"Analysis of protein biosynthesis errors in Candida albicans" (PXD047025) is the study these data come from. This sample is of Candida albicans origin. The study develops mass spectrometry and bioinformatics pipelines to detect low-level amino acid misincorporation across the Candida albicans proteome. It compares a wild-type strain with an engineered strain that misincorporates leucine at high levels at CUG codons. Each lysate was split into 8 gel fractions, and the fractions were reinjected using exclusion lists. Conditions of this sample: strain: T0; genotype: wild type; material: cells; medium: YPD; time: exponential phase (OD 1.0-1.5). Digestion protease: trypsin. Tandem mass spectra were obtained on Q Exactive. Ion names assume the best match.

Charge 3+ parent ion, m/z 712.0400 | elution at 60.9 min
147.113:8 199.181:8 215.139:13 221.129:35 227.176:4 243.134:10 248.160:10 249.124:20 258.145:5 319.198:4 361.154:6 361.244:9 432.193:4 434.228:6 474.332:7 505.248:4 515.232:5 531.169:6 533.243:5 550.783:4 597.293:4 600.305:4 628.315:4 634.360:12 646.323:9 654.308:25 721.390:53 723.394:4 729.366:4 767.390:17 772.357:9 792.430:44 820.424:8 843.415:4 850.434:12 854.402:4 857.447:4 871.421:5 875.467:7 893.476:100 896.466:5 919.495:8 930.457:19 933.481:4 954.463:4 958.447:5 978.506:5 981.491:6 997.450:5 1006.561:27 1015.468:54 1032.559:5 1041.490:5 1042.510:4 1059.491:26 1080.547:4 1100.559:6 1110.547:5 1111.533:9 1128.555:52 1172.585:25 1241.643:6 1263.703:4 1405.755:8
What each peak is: y1 (147.113) | y2 (248.160) | y3 (361.244) | y4 (474.332) | y5 (634.360) | y6 (721.390) | y7 (792.430) | y8 (893.476) | y9 (1006.561) | y12 (1263.703) | b5 (600.305) | b6 (772.357) | b7 (871.421) | b8 (958.447) | b9 (1015.468) | b10 (1128.555) | b11 (1241.643) | y8-H2O (875.467) | b9-H2O (997.450) | b10-H2O (1110.547) | b10-NH3 (1111.533) | a7 (843.415) | a8 (930.457) | a10 (1100.559) | int LI-CO (199.181) | int IT (215.139) | int LI (227.176) | int SGL (258.145) | int SC(cam)L (361.154) | int ASC(cam)L (432.193) | int DEND(cam) (531.169)
Candidate: LKDEND(cam)VSGLITASC(cam)LLTK
Chance of being right: 0.40
Competing matches: (cam)-LKDENDVSGLITASC(cam)LLTK - 0.15; LKD(cam)ENDVSGLITASC(cam)LLTK - 0.10; LKDE(cam)NDVSGLITASC(cam)LLTK - 0.05
The fragments leave the site open.
Neutral mass: 2133.098 Da